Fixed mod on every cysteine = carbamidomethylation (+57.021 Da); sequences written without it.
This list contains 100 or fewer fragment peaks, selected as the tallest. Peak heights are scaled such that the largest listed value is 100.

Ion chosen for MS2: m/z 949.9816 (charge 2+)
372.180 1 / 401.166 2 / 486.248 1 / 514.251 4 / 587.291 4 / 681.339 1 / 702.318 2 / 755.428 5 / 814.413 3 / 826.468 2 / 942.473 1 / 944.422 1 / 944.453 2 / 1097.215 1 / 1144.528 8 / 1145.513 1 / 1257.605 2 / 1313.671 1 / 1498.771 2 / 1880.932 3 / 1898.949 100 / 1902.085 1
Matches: {"AAEELKIAEQ(deam)LDSNNPR": "good"}
Elemental formula: C79H131N23O31
Monoisotopic mass: 1897.9381 Da
Matched intensity: 91%
Bond coverage: 9 of 16
Observed mass: 1897.949 Da
Order taken from the database: A1-E3, Q10-L11, S13-R17
Identified fragments: {"587.291": "y5", "702.318": "y6", "944.453": "y8", "1144.528": "y10", "1257.605": "y11", "1498.771": "y13", "814.413": "y14++", "401.166": "b4", "514.251": "b5", "755.428": "b7", "826.468": "b8", "1898.949": "precursor"}

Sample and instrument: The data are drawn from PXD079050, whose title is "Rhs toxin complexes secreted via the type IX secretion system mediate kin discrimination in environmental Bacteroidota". Sample origin: Chryseobacterium nematophagum. Conditions of this sample: material: culture supernatant (secreted proteins); time: overnight culture; extract: TCA precipitation. Enzymatic digestion was performed using trypsin. The instrument in this experiment was timsTOF HT.